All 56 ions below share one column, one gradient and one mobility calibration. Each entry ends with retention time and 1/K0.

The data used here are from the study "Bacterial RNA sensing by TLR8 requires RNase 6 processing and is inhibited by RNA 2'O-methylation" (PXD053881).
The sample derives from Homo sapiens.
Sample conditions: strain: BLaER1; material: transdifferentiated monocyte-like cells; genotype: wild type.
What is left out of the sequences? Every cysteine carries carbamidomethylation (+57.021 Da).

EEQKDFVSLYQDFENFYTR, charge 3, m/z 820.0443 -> 1/K0 0.958, RT 86.9 min
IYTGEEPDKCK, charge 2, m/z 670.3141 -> 1/K0 0.945, RT 27.3 min
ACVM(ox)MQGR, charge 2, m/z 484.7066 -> 1/K0 0.801, RT 12.2 min
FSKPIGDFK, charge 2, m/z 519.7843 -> 1/K0 0.863, RT 22.4 min
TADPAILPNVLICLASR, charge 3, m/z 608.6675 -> 1/K0 0.837, RT 89.8 min
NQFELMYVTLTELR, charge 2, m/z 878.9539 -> 1/K0 1.079, RT 90.2 min
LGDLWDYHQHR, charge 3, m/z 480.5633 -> 1/K0 0.778, RT 33.6 min
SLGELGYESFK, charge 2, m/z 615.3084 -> 1/K0 0.942, RT 54.3 min
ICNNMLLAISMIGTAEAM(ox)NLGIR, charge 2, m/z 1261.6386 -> 1/K0 1.356, RT 88.6 min
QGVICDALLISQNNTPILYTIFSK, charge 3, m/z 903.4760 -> 1/K0 1.006, RT 93.8 min
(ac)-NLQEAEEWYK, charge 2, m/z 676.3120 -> 1/K0 0.941, RT 59.8 min
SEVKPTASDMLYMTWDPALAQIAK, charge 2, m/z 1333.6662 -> 1/K0 1.392, RT 85.1 min
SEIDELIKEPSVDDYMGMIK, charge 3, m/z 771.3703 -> 1/K0 0.888, RT 83.2 min
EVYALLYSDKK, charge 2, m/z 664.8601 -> 1/K0 1.010, RT 39.7 min
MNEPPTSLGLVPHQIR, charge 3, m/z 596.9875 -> 1/K0 0.896, RT 54.0 min
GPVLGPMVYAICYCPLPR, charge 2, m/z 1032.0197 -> 1/K0 1.205, RT 85.6 min
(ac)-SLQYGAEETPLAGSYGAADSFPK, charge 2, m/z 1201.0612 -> 1/K0 1.278, RT 80.4 min
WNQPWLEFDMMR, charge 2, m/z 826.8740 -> 1/K0 1.038, RT 86.3 min
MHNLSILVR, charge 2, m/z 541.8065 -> 1/K0 0.888, RT 35.6 min
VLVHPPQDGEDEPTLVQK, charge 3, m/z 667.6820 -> 1/K0 0.875, RT 41.6 min
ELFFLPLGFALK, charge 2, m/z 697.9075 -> 1/K0 0.993, RT 94.3 min
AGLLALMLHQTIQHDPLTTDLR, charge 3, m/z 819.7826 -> 1/K0 0.990, RT 85.5 min
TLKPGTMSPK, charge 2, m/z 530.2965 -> 1/K0 0.896, RT 8.5 min
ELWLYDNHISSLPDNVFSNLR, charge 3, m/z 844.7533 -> 1/K0 0.955, RT 86.8 min
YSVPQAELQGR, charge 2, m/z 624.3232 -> 1/K0 0.922, RT 33.7 min
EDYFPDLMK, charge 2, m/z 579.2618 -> 1/K0 0.885, RT 68.7 min
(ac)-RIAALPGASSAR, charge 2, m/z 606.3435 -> 1/K0 0.897, RT 63.1 min
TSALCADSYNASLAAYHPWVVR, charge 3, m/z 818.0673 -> 1/K0 1.057, RT 71.1 min
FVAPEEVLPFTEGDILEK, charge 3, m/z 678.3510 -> 1/K0 0.945, RT 86.4 min
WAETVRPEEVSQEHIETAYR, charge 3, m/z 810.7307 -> 1/K0 0.962, RT 46.1 min
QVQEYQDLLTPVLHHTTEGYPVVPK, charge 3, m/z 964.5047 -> 1/K0 1.043, RT 74.0 min
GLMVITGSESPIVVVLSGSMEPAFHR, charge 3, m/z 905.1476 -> 1/K0 1.146, RT 90.6 min
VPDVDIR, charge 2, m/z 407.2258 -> 1/K0 0.763, RT 26.2 min
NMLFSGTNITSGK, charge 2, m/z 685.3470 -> 1/K0 0.965, RT 52.3 min
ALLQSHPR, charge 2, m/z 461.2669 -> 1/K0 0.821, RT 7.4 min
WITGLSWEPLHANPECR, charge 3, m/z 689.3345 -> 1/K0 0.866, RT 73.8 min
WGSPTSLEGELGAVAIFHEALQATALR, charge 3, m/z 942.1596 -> 1/K0 1.148, RT 92.7 min
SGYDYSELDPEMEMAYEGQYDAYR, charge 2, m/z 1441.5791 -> 1/K0 1.348, RT 79.6 min
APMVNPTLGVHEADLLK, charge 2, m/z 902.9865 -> 1/K0 1.118, RT 64.1 min
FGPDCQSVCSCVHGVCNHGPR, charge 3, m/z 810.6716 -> 1/K0 0.993, RT 33.7 min
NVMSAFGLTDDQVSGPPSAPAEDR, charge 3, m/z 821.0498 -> 1/K0 0.940, RT 73.5 min
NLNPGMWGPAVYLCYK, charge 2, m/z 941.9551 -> 1/K0 1.112, RT 82.8 min
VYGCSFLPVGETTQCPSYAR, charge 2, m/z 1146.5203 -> 1/K0 1.204, RT 66.7 min
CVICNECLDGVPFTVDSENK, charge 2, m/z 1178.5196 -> 1/K0 1.228, RT 71.3 min
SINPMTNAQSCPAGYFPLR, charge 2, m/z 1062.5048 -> 1/K0 1.190, RT 71.3 min
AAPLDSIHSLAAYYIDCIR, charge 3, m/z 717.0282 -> 1/K0 0.907, RT 88.1 min
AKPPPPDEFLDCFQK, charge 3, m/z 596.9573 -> 1/K0 0.785, RT 60.5 min
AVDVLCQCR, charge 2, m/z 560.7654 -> 1/K0 0.856, RT 23.9 min
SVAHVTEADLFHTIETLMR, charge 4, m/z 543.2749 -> 1/K0 0.808, RT 88.3 min
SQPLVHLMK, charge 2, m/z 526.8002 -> 1/K0 0.883, RT 26.4 min
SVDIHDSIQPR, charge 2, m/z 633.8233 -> 1/K0 0.939, RT 21.8 min
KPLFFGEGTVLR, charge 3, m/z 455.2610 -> 1/K0 0.791, RT 57.4 min
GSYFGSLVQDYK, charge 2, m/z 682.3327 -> 1/K0 0.950, RT 64.0 min
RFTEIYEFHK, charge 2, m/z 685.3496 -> 1/K0 0.975, RT 31.6 min
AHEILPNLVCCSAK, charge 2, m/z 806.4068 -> 1/K0 1.019, RT 45.7 min
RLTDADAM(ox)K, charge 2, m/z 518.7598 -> 1/K0 0.849, RT 4.3 min